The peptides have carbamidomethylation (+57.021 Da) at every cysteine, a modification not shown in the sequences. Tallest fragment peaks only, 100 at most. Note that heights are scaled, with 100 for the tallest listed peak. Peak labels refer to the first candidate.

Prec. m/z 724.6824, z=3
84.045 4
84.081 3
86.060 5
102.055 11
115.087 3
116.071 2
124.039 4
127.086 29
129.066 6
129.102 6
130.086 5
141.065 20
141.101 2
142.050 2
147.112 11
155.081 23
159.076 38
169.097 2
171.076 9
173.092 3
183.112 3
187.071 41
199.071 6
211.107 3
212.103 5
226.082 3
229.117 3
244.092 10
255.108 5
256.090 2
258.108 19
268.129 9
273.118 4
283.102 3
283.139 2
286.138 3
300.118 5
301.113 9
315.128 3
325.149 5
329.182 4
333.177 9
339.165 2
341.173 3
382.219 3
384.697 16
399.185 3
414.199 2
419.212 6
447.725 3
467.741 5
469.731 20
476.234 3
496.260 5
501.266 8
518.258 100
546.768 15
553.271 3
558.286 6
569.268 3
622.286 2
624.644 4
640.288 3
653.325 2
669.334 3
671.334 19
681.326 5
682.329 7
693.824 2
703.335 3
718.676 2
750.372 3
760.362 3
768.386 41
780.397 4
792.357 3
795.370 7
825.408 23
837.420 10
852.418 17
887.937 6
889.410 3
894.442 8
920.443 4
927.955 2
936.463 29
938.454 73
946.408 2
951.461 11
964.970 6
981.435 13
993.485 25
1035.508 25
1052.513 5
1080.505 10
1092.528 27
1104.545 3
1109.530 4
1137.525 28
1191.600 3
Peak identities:
m/z 518.258: y11²⁺
m/z 938.454: y10
m/z 768.386: y8
m/z 187.071: b2
m/z 159.076: a2
m/z 127.086: internal GP-CO
m/z 1137.525: b13
m/z 1092.528: y12
m/z 993.485: y22²⁺
m/z 1035.508: y11
m/z 155.081: internal GP
m/z 825.408: y9
m/z 469.731: y10²⁺
m/z 258.108: internal GEA
m/z 671.334: y7
m/z 384.697: y8²⁺
m/z 546.768: y12²⁺
m/z 102.055: imm(E)
m/z 147.112: y1
m/z 1080.505: b12
m/z 171.076: internal P(ox)G
m/z 268.129: internal GPP(ox)
m/z 333.177: y3
m/z 501.266: y5
m/z 129.066: internal AG
m/z 129.102: y1-H2O
m/z 558.286: y6
m/z 325.149: internal GPP(ox)G
m/z 1052.513: a12
m/z 130.086: y1-NH3
m/z 1109.530: a13
m/z 84.045: imm(E-H2O)
m/z 84.081: imm(K-NH3)
m/z 382.219: internal PAGR
m/z 315.128: internal GEAG
m/z 569.268: b13²⁺
m/z 211.107: internal PP(ox)
m/z 750.372: y8-H2O
m/z 183.112: internal PP(ox)-CO
m/z 693.824: b16-H2O²⁺
m/z 718.676: precursor-H2O³⁺
m/z 283.139: internal GPAG
m/z 169.097: internal PA
m/z 653.325: y7-H2O
m/z 141.101: internal PA-CO
m/z 339.165: internal AGPP(ox)
Rank 1: GETGPAGRPGEAGPP(ox)GPP(ox)GPAGEK (35%)

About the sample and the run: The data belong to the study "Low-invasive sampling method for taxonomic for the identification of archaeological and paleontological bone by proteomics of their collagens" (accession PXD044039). Digested with trypsin. Data acquired on Q Exactive Plus.